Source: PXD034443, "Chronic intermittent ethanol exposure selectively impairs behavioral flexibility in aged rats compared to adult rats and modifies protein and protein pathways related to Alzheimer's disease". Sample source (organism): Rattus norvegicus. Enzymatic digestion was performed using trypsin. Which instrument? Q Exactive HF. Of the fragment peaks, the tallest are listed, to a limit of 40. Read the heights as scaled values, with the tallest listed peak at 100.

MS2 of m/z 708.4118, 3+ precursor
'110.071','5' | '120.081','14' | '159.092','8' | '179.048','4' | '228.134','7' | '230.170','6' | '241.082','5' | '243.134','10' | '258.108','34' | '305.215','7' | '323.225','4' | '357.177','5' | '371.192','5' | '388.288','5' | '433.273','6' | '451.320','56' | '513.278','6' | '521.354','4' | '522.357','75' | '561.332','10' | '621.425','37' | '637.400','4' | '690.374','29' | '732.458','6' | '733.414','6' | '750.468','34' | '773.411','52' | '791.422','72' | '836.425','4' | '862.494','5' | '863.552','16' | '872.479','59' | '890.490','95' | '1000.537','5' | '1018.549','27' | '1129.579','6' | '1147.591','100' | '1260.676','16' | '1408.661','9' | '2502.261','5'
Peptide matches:
1) (tmtpro)-QGAETVQELLEVAK(tmtpro), 99%
Molecular formula: C81[13C]14H161N19[15N]4O30
Explained intensity: 90%
Cleavages seen: 12 of 13
Source protein: Ectonucleoside triphosphate diphosphohydrolase 5 (Entpd5, Q6P6S9)
Observed mass: 2122.214 Da
Order not fixed by the main ion series: G2-A3
Ions assigned:
228.134	internal VQ
243.134	internal EL
258.108	internal QE
305.215	cleaved tag
357.177	internal VQE
371.192	internal QEL
433.273	b1
451.320	y1
522.357	y2
561.332	b3
621.425	y3
690.374	b4
732.458	y4-H2O
750.468	y4
773.411	b5-H2O
791.422	b5
862.494	a6
863.552	y5
872.479	b6-H2O
890.490	b6
1000.537	b7-H2O
1018.549	b7
1129.579	b8-H2O
1147.591	b8
1260.676	b9